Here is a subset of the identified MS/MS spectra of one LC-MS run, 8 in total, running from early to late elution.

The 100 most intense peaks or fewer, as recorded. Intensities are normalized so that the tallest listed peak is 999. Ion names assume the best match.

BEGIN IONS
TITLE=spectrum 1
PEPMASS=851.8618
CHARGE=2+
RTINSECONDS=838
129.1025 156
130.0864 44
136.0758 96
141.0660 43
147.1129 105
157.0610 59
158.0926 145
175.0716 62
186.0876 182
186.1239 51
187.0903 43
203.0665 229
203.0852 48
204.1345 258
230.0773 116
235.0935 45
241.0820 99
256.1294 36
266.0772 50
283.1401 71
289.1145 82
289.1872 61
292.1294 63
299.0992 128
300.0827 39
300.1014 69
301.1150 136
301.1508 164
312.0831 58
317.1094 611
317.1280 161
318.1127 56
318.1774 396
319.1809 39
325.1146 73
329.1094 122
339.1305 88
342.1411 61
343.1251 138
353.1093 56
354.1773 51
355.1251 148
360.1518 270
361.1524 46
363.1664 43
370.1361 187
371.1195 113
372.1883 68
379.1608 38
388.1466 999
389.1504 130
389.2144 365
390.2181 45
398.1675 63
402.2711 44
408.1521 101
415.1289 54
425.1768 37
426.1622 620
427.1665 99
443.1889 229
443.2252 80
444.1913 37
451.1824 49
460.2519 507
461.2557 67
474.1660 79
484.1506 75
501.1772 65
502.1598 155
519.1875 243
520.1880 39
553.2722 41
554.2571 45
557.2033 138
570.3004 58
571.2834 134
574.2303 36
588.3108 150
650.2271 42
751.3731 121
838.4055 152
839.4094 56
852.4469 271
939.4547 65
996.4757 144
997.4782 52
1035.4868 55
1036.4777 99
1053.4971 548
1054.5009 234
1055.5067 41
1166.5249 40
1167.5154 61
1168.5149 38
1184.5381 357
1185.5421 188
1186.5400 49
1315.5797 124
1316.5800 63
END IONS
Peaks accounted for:
m/z 147.1129: y1+ +K
m/z 204.1345: y2+ +G
m/z 318.1774: y3+ +N
m/z 389.2144: y4+ +A
m/z 460.2519: y5+ +A
m/z 588.3108: y6+ +Q
m/z 751.3731: y7+ +Y
m/z 838.4055: y8+ +S
m/z 939.4547: y9+ +T
m/z 996.4757: y10+ +G
m/z 1053.4971: y11+ +G
m/z 1184.5381: y12+ +M
m/z 1315.5797: y13+ +M
m/z 203.0665: b2+ +SD
m/z 317.1094: b3+ +N
m/z 388.1466: b4+ +A
m/z 519.1875: b5+ +M
m/z 650.2271: b6+ +M
m/z 129.1025: y1-H2O+
m/z 130.0864: y1-NH3+
m/z 186.1239: y2-H2O+
m/z 301.1508: y3-NH3+
m/z 372.1883: y4-NH3+
m/z 443.2252: y5-NH3+
m/z 571.2834: y6-NH3+
m/z 1035.4868: y11-H2O+
m/z 1036.4777: y11-NH3+
m/z 1166.5249: y12-H2O+
m/z 1167.5154: y12-NH3+
m/z 299.0992: b3-H2O+
m/z 300.0827: b3-NH3+
m/z 370.1361: b4-H2O+
m/z 371.1195: b4-NH3+
m/z 501.1772: b5-H2O+
m/z 502.1598: b5-NH3+
m/z 175.0716: a2+
m/z 289.1145: a3+
m/z 360.1518: a4+
m/z 158.0926: NA-CO internal
m/z 186.0876: NA internal
m/z 203.0852: AM internal
m/z 230.0773: DN internal
m/z 292.1294: YQ internal
m/z 301.1150: DNA internal
m/z 317.1280: NAM internal
m/z 361.1524: SYQ-H2O internal
m/z 363.1664: YQA internal
m/z 379.1608: SYQ internal
m/z 136.0758: imm(Y)
m/z 187.0903: NA internal M+1
m/z 318.1127: b3+ M+1
m/z 319.1809: y3+ M+1
m/z 389.1504: b4+ M+1
m/z 390.2181: y4+ M+1
m/z 461.2557: y5+ M+1
m/z 520.1880: b5+ M+1
m/z 839.4094: y8+ M+1
m/z 997.4782: y10+ M+1
m/z 1054.5009: y11+ M+1
m/z 1055.5067: y11+ M+2
m/z 1168.5149: y12-NH3+ M+1
m/z 1185.5421: y12+ M+1
m/z 1186.5400: y12+ M+2
m/z 1316.5800: y13+ M+1
Putative peptide: SDNAMMGGTSYQAANGK
Certainty: almost certain
Monoisotopic mass: 1701.7087 Da
Bonds covered: 15 of 16
Residues the ladder does not order: S1-D2

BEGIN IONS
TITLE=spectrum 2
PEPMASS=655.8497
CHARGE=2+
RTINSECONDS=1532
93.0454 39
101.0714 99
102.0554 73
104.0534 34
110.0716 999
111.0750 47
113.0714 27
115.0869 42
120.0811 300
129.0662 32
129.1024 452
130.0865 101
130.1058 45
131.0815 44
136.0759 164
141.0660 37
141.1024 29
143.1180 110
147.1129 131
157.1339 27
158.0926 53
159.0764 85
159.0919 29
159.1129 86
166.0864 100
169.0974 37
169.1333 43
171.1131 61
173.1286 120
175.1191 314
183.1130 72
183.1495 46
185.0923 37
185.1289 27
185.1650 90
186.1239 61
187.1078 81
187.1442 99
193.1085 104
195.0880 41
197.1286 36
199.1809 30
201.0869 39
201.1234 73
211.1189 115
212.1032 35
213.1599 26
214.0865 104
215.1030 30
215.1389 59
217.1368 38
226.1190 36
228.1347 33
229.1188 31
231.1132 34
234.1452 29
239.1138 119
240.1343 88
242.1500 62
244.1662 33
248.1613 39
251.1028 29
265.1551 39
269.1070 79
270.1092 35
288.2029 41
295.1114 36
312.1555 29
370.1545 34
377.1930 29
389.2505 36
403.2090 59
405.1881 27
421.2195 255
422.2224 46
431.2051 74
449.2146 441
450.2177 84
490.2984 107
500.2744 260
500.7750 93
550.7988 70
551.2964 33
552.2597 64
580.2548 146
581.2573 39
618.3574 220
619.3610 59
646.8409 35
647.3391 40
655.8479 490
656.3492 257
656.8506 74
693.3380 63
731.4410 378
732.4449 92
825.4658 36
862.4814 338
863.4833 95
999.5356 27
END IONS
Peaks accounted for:
m/z 175.1191: y1+ +R
m/z 288.2029: y2+ +L
m/z 389.2505: y3+ +T
m/z 490.2984: y4+ +T
m/z 618.3574: y5+ +Q
m/z 731.4410: y6+ +I
m/z 862.4814: y7+ +M
m/z 999.5356: y8+ +H
m/z 500.2744: y8++
m/z 550.7988: y9++ +T
m/z 312.1555: b3+ +[Gln->pyro-Glu]-QVT
m/z 449.2146: b4+ +H
m/z 580.2548: b5+ +M
m/z 693.3380: b6+ +I
m/z 158.0926: y1-NH3+
m/z 431.2051: b4-H2O+
m/z 183.1130: a2+
m/z 421.2195: a4+
m/z 552.2597: a5+
m/z 646.8409: p-H2O++
m/z 647.3391: p-NH3++
m/z 655.8479: p++
m/z 173.1286: VT-CO internal
m/z 187.1442: TL-CO internal
m/z 197.1286: TL-H2O internal
m/z 201.1234: VT internal
m/z 211.1189: TH-CO internal
m/z 215.1389: TL internal
m/z 239.1138: TH internal
m/z 242.1500: IQ internal
m/z 269.1070: HM internal
m/z 370.1545: THM internal
m/z 101.0714: imm(Q)
m/z 104.0534: imm(M)
m/z 110.0716: imm(H)
m/z 111.0750: imm(H) M+1
m/z 270.1092: HM internal M+1
m/z 422.2224: a4+ M+1
m/z 450.2177: b4+ M+1
m/z 500.7750: y8++ M+1
m/z 551.2964: y9++ M+1
m/z 581.2573: b5+ M+1
m/z 619.3610: y5+ M+1
m/z 656.3492: p++ M+1
m/z 656.8506: p++ M+2
m/z 732.4449: y6+ M+1
m/z 863.4833: y7+ M+1
Putative peptide: [Gln->pyro-Glu]-QVTHMIQTTLR
Certainty: almost certain
Monoisotopic mass: 1309.6813 Da
Bonds covered: 9 of 10
Protein match: Diaminobutyrate--2-oxoglutarate transaminase (ectB, A0A0P0J707)
Residues the ladder does not order: Q1-V2

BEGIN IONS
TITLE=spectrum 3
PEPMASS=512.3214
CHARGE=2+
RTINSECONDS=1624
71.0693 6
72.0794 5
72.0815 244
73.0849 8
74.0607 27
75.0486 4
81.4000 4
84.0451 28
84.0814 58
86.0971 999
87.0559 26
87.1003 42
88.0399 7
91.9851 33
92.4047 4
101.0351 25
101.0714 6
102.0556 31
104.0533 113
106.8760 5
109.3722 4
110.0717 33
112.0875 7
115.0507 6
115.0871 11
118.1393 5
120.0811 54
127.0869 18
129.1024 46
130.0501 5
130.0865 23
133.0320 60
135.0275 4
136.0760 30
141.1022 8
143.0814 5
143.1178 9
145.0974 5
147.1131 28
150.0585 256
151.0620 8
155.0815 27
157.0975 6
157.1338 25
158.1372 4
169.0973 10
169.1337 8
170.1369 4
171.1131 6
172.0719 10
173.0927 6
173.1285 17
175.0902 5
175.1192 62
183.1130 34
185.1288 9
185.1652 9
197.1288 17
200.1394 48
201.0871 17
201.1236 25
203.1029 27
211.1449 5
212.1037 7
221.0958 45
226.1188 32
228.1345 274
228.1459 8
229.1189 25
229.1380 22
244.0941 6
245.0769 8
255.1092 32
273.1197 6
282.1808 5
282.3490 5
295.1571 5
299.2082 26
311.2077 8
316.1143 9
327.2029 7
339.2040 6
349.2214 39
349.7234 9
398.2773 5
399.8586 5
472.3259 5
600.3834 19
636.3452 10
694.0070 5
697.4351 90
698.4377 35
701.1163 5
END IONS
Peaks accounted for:
m/z 175.1192: y1+ +R
m/z 472.3259: y4+ +ILA
m/z 600.3834: y6+ +GA
m/z 697.4351: y7+ +P
m/z 349.2214: y7++
m/z 115.0507: b2+ +GG
m/z 228.1345: b3+ +L
m/z 327.2029: b4+ +V
m/z 228.1459: y2-H2O+
m/z 87.0559: a2+
m/z 200.1394: a3+
m/z 299.2082: a4+
m/z 127.0869: PG-CO internal
m/z 143.1178: GL-CO internal
m/z 155.0815: PG internal
m/z 157.1338: AI-CO internal
m/z 169.1337: VP-CO internal
m/z 171.1131: GL internal
m/z 185.1288: AI internal
m/z 197.1288: VP internal
m/z 226.1188: PGA internal
m/z 339.2040: PGAI internal
m/z 72.0815: imm(V)
m/z 86.0971: imm(L/I)
m/z 112.0875: imm(R-NH3)
m/z 73.0849: imm(V) M+1
m/z 87.1003: imm(L/I) M+1
m/z 158.1372: AI-CO internal M+1
m/z 229.1380: b3+ M+1
m/z 349.7234: y7++ M+1
m/z 698.4377: y7+ M+1
Putative peptide: GGLVPGAILAR
Certainty: highly likely
Monoisotopic mass: 1022.6237 Da
Bonds covered: 6 of 10
Protein match: Xanthine-guanine phosphoribosyltransferase (tet(34), A0ABD4QSQ2)
Residues the ladder does not order: G6-A7, I8-A10

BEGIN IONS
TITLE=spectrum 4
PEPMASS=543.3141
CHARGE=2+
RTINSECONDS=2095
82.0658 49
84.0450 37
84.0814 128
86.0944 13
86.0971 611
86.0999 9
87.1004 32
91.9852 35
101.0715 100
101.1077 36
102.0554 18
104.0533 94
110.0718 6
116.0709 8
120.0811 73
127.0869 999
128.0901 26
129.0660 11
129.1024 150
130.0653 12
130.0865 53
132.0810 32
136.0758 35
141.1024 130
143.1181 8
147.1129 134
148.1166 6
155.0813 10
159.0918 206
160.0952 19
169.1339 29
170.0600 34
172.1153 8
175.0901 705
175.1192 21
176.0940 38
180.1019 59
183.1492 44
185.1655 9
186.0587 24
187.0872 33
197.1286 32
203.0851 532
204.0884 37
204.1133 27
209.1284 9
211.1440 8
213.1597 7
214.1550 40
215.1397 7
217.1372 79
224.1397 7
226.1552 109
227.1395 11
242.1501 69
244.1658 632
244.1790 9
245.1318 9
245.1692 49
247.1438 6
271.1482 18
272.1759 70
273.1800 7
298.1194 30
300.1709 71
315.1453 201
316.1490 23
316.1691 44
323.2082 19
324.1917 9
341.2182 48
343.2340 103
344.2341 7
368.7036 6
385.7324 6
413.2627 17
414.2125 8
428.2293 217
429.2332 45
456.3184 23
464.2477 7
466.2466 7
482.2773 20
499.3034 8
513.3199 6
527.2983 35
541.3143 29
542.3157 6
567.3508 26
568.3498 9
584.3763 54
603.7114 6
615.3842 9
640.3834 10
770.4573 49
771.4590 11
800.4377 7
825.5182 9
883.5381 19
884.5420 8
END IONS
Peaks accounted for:
m/z 147.1129: y1+ +K
m/z 244.1658: y2+ +P
m/z 343.2340: y3+ +V
m/z 456.3184: y4+ +I
m/z 584.3763: y5+ +Q
m/z 770.4573: y6+ +W
m/z 385.7324: y6++
m/z 883.5381: y7+ +L
m/z 203.0851: b2+ +AM
m/z 316.1691: b3+ +L
m/z 129.1024: y1-H2O+
m/z 130.0865: y1-NH3+
m/z 226.1552: y2-H2O+
m/z 227.1395: y2-NH3+
m/z 567.3508: y5-NH3+
m/z 175.0901: a2+
m/z 169.1339: VP-CO internal
m/z 185.1655: IV-CO internal
m/z 197.1286: VP internal
m/z 213.1597: IV internal
m/z 214.1550: QI-CO internal
m/z 217.1372: ML-CO internal
m/z 242.1501: QI internal
m/z 245.1318: ML internal
m/z 272.1759: LW-CO internal
m/z 300.1709: LW internal
m/z 315.1453: WQ internal
m/z 341.2182: QIV internal
m/z 428.2293: LWQ internal
m/z 527.2983: WQIV internal
m/z 541.3143: LWQI internal
m/z 84.0450: imm(Q-NH3)
m/z 84.0814: imm(K-NH3)
m/z 86.0971: imm(L/I)
m/z 101.0715: imm(Q)
m/z 101.1077: imm(K)
m/z 104.0533: imm(M)
m/z 159.0918: imm(W)
m/z 87.1004: imm(L/I) M+1
m/z 148.1166: y1+ M+1
m/z 160.0952: imm(W) M+1
m/z 176.0940: a2+ M+1
m/z 204.0884: b2+ M+1
m/z 245.1692: y2+ M+1
m/z 273.1800: LW-CO internal M+1
m/z 316.1490: WQ internal M+1
m/z 344.2341: y3+ M+1
m/z 429.2332: LWQ internal M+1
m/z 542.3157: LWQI internal M+1
m/z 568.3498: y5-NH3+ M+1
m/z 771.4590: y6+ M+1
m/z 884.5420: y7+ M+1
Putative peptide: AMLWQIVPK
Certainty: almost certain
Monoisotopic mass: 1084.6103 Da
Bonds covered: 7 of 8
Protein match: DNA-directed RNA polymerase subunit beta' (rpoC, A0A191W0Z3)
Residues the ladder does not order: A1-M2

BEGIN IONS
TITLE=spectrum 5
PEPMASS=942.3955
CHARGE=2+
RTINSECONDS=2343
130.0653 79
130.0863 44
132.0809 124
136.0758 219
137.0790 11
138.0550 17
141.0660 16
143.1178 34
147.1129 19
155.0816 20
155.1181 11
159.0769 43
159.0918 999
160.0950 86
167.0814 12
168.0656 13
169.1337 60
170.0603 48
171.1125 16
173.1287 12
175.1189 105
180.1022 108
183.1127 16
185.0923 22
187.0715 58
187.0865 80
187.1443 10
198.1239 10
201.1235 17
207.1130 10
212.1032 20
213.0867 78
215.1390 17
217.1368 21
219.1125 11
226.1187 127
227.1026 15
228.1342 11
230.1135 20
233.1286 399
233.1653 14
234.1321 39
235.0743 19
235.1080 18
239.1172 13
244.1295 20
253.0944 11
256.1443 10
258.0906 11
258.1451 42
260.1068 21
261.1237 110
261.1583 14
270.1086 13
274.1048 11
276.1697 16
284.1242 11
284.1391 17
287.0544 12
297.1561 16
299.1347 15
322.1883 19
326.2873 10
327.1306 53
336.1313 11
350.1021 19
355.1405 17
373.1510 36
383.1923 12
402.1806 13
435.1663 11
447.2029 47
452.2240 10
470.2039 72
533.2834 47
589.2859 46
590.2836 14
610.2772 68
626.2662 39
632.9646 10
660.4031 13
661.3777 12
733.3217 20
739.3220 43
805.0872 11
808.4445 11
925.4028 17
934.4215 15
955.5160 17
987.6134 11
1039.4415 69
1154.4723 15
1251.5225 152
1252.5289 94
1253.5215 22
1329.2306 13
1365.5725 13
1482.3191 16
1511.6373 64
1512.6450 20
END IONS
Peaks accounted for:
m/z 175.1189: y1+ +R
m/z 322.1883: y2+ +F
m/z 610.2772: y4+ +C[Carbamidomethyl]Q
m/z 739.3220: y5+ +E
m/z 925.4028: y6+ +W
m/z 1039.4415: y7+ +N
m/z 1154.4723: y8+ +D
m/z 1251.5225: y9+ +P
m/z 626.2662: y9++
m/z 1511.6373: y11+ +PY
m/z 187.0715: b2+ +GE
m/z 373.1510: b3+ +W
m/z 470.2039: b4+ +P
m/z 355.1405: b3-H2O+
m/z 159.0769: a2+
m/z 185.0923: PD-CO internal
m/z 213.0867: PD internal
m/z 233.1286: PY-CO internal
m/z 256.1443: WP-CO internal
m/z 261.1237: PY internal
m/z 284.1391: WP internal
m/z 327.1306: PDN internal
m/z 447.2029: WPY internal
m/z 136.0758: imm(Y)
m/z 159.0918: imm(W)
m/z 137.0790: imm(Y) M+1
m/z 160.0950: imm(W) M+1
m/z 234.1321: PY-CO internal M+1
m/z 1252.5289: y9+ M+1
m/z 1253.5215: y9+ M+2
m/z 1512.6450: y11+ M+1
Putative peptide: GEWPYPDNWEC[Carbamidomethyl]QFR
Certainty: almost certain
Monoisotopic mass: 1882.7733 Da
Bonds covered: 11 of 13
Residues the ladder does not order: G1-E2, C11-Q12
Likely also present: SGLDGNATQTSIEGVFAAGDVMDHNYR (3+), giving b3+ 258.1451, y3+ 452.2240, y4+ 589.2859, y7+ 934.4215

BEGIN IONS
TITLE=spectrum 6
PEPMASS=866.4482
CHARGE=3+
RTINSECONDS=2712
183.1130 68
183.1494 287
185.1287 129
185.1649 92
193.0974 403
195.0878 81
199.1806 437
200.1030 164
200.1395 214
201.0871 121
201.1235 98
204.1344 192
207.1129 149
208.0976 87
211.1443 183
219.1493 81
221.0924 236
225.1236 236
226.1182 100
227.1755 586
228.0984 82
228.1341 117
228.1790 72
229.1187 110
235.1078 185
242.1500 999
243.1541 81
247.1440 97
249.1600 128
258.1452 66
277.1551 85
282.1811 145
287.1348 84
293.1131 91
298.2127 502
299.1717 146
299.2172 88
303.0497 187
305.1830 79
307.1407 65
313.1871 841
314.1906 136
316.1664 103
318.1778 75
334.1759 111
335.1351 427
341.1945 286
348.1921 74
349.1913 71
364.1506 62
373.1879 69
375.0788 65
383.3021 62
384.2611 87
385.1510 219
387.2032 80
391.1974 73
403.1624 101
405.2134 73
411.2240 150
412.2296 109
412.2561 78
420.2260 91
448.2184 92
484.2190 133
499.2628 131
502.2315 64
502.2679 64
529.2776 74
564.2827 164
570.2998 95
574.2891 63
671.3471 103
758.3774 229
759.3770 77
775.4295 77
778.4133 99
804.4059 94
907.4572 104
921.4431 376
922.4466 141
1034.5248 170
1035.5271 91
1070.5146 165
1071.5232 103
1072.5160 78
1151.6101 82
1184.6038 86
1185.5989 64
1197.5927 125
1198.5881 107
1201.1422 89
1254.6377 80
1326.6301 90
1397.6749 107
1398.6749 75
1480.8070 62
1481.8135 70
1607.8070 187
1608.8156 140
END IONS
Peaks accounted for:
m/z 204.1344: y2+ +GK
m/z 341.1945: y3+ +H
m/z 499.2628: y5+ +SA
m/z 570.2998: y6+ +A
m/z 671.3471: y7+ +T
m/z 758.3774: y8+ +S
m/z 921.4431: y9+ +Y
m/z 1034.5248: y10+ +I
m/z 1197.5927: y11+ +Y
m/z 1326.6301: y12+ +E
m/z 1397.6749: y13+ +A
m/z 1607.8070: y15+ +PI
m/z 804.4059: y15++
m/z 242.1500: b2+ +IQ
m/z 313.1871: b3+ +A
m/z 412.2561: b4+ +V
m/z 225.1236: b2-NH3+
m/z 384.2611: a4+
m/z 258.1452: AVS internal
m/z 282.1811: PIA internal
m/z 299.1717: QAV internal
m/z 316.1664: VSF-H2O internal
m/z 334.1759: VSF internal
m/z 364.1506: AEY internal
m/z 391.1974: SFVG internal
m/z 405.2134: AVSF internal
m/z 411.2240: PIAE internal
m/z 574.2891: PIAEY internal
m/z 243.1541: b2+ M+1
m/z 314.1906: b3+ M+1
m/z 759.3770: y8+ M+1
m/z 922.4466: y9+ M+1
m/z 1035.5271: y10+ M+1
m/z 1198.5881: y11+ M+1
m/z 1398.6749: y13+ M+1
m/z 1608.8156: y15+ M+1
Putative peptide: IQAVSFVGSTPIAEYIYSTASAHGK
Certainty: almost certain
Monoisotopic mass: 2596.3173 Da
Bonds covered: 15 of 24
Residues the ladder does not order: I1-Q2, S5-T10, P11-I12, S21-A22, G24-K25

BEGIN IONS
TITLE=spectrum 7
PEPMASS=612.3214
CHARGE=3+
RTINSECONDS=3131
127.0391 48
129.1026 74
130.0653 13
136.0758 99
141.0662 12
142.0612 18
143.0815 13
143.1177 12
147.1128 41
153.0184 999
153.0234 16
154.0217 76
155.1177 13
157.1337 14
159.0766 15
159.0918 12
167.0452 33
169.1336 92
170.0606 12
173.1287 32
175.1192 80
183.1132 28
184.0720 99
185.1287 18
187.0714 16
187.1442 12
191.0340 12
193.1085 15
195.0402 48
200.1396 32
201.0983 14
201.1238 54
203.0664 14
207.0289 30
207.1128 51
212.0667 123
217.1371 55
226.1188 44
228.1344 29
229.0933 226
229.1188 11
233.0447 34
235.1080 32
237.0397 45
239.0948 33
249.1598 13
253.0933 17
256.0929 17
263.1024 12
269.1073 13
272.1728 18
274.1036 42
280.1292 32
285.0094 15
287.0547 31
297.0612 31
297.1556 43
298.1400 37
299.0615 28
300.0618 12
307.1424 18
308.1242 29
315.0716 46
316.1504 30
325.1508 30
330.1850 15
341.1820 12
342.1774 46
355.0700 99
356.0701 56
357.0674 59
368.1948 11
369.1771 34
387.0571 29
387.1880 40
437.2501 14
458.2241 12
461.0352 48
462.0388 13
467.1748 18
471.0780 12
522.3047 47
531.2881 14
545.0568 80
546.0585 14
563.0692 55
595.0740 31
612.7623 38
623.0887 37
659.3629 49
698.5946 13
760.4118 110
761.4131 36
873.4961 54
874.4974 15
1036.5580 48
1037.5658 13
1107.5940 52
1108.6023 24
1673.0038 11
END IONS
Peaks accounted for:
m/z 175.1192: y1+ +R
m/z 522.3047: y4+ +SFL
m/z 659.3629: y5+ +H
m/z 330.1850: y5++
m/z 760.4118: y6+ +T
m/z 873.4961: y7+ +I
m/z 437.2501: y7++
m/z 1036.5580: y8+ +Y
m/z 1107.5940: y9+ +A
m/z 229.0933: b2+ +NN
m/z 342.1774: b3+ +L
m/z 212.0667: b2-NH3+
m/z 325.1508: b3-NH3+
m/z 201.0983: a2+
m/z 256.0929: ADS-H2O internal
m/z 274.1036: ADS internal
m/z 298.1400: DSL-H2O internal
m/z 316.1504: DSL internal
m/z 387.1880: LADS internal
m/z 136.0758: imm(Y)
m/z 761.4131: y6+ M+1
m/z 874.4974: y7+ M+1
m/z 1037.5658: y8+ M+1
m/z 1108.6023: y9+ M+1
Putative peptide: NNLADSLAYITHSFLR
Certainty: almost certain
Monoisotopic mass: 1833.9373 Da
Bonds covered: 9 of 15
Protein match: Insecticidal toxin complex protein TcbA (JM15, Q83XJ1)
Residues the ladder does not order: A4-L7, S13-L15

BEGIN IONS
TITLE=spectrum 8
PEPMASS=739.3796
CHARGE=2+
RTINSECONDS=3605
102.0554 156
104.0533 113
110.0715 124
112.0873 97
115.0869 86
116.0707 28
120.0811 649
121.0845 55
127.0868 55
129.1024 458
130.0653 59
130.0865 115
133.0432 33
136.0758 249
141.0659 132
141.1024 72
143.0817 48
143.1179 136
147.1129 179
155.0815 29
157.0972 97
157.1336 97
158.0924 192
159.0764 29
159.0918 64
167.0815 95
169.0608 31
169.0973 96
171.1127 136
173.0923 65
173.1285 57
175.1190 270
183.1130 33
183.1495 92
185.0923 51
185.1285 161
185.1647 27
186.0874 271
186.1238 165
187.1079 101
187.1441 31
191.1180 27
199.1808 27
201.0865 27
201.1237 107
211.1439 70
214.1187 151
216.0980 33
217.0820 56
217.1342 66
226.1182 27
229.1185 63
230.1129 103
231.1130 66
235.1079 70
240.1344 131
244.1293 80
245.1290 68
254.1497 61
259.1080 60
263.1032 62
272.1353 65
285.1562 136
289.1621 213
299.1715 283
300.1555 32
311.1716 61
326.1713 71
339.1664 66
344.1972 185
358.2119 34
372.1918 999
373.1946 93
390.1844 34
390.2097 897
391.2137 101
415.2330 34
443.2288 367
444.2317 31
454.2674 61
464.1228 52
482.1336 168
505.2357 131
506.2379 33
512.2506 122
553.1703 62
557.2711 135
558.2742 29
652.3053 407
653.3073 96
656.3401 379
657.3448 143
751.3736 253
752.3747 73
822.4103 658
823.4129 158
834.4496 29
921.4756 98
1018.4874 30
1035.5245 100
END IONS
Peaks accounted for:
m/z 175.1190: y1+ +R
m/z 289.1621: y3+ +GG
m/z 390.2097: y4+ +T
m/z 505.2357: y5+ +D
m/z 652.3053: y6+ +F
m/z 751.3736: y7+ +V
m/z 822.4103: y8+ +A
m/z 921.4756: y9+ +V
m/z 1035.5245: y10+ +N
m/z 259.1080: b2+ +[Gln->pyro-Glu]-QF
m/z 372.1918: b3+ +L
m/z 443.2288: b4+ +A
m/z 557.2711: b5+ +N
m/z 656.3401: b6+ +V
m/z 158.0924: y1-NH3+
m/z 272.1353: y3-NH3+
m/z 1018.4874: y10-NH3+
m/z 231.1130: a2+
m/z 344.1972: a3+
m/z 415.2330: a4+
m/z 141.0659: TG-H2O internal
m/z 143.1179: VA-CO internal
m/z 157.1336: LA-CO internal
m/z 159.0764: TG internal
m/z 171.1127: VA internal
m/z 185.1285: LA internal
m/z 186.0874: AN internal
m/z 186.1238: NV-CO internal
m/z 214.1187: NV internal
m/z 216.0980: TGG internal
m/z 217.0820: DT internal
m/z 235.1079: FD-CO internal
m/z 263.1032: FD internal
m/z 285.1562: ANV internal
m/z 299.1715: LAN internal
m/z 112.0873: imm(R-NH3)
m/z 120.0811: imm(F)
m/z 121.0845: imm(F) M+1
m/z 373.1946: b3+ M+1
m/z 391.2137: y4+ M+1
m/z 444.2317: b4+ M+1
m/z 506.2379: y5+ M+1
m/z 558.2742: b5+ M+1
m/z 653.3073: y6+ M+1
m/z 657.3448: b6+ M+1
m/z 752.3747: y7+ M+1
m/z 823.4129: y8+ M+1
Putative peptide: [Gln->pyro-Glu]-QFLANVAVFDTGGR
Certainty: almost certain
Monoisotopic mass: 1476.7361 Da
Bonds covered: 11 of 13
Residues the ladder does not order: Q1-F2

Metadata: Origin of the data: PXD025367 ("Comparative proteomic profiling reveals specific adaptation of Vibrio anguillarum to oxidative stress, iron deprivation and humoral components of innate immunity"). The sample was taken from Vibrio anguillarum. The proteins had been digested by trypsin. Spectra from Q Exactive, fragmentation method HCD.